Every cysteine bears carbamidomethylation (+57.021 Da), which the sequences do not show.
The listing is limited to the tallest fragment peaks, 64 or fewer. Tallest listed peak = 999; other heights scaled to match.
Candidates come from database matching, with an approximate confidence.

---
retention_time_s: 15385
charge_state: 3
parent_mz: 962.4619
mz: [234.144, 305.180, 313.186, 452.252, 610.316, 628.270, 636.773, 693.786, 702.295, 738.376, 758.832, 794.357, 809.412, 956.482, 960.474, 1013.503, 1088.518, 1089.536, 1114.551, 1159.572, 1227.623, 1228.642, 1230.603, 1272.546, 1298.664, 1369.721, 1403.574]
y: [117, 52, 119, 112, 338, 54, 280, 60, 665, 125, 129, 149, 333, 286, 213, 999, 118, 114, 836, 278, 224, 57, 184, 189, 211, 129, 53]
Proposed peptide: QAIDSDNNQTGQMLAALTGFAQGTFASK
Reliability: 99%
PTMs: none
Chemical formula: C122H193N35O44S
Precursor mass error: -0.8 ppm
Share of listed intensity explained: 64%
Bonds covered: 15 of 27
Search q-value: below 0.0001
Neutral mass: 2884.364 Da
Fragment ions: 234.144 y2; 305.180 y3; 313.186 b3; 452.252 y4; 610.316 y6; 738.376 y7; 809.412 y8; 956.482 y9; 1013.503 y10; 1114.551 y11; 1227.623 y12; 1272.546 b12; 1298.664 y13; 1369.721 y14; 1403.574 b13

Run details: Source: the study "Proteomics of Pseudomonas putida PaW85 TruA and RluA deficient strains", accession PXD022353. The sample comes from Pseudomonas putida KT2440. Recorded for this sample: strain: PaW85 (KT2440 isogenic); material: whole cells; genotype: wild type; medium: M9 glucose + casamino acids; time: mid-log phase. Digested with trypsin. MS instrument: LTQ Orbitrap XL.